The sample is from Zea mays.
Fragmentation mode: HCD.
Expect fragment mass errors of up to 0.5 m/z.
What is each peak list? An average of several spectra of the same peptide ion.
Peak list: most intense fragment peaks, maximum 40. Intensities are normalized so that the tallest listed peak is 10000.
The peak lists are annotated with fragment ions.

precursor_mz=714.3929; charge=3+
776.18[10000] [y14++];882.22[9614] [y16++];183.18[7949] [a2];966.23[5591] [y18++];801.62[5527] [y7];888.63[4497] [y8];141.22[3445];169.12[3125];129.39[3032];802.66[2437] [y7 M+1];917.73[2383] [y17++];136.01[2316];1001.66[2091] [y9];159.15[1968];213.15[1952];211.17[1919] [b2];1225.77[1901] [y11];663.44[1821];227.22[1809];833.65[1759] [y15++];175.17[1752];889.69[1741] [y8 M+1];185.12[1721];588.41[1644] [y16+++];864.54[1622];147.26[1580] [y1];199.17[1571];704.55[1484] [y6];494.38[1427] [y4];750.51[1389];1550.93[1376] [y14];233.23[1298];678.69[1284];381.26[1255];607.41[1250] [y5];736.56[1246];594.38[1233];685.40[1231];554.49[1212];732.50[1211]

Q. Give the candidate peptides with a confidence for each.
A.
1. PIPAPDPEVSHISPPLSFIK (0.99)